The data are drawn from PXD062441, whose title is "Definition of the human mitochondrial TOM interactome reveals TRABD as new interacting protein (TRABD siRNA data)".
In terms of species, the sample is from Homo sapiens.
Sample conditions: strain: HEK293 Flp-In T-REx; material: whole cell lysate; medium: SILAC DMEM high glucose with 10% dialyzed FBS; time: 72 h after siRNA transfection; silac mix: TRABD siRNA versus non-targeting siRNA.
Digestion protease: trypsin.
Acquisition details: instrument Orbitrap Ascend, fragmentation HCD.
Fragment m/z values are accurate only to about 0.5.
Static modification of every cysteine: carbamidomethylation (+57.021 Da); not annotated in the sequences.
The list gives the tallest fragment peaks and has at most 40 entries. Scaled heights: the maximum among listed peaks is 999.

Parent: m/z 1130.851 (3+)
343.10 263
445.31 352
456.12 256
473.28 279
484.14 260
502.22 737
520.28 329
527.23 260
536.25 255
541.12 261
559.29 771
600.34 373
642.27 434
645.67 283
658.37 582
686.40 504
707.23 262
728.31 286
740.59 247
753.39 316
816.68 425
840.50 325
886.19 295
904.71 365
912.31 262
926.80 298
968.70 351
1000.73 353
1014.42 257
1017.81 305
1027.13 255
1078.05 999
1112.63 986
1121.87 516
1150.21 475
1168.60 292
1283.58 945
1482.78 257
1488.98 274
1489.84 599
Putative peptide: AAEAAPPTQEAQGETEPTEQAPDALEQAADTSR[Label:13C(6)15N(4)]
Match confidence: tentative, 60%
Peak labels: 1283.58 [y12], 559.29 [y5], 642.27 [y12²⁺], 1000.73 [y9], 1168.60 [y11-H2O or y22-H2O²⁺], 1488.98 [y28²⁺], 343.10 [b4], 541.12 [y5-H2O], 1482.78 [y14], 536.25 [y10²⁺]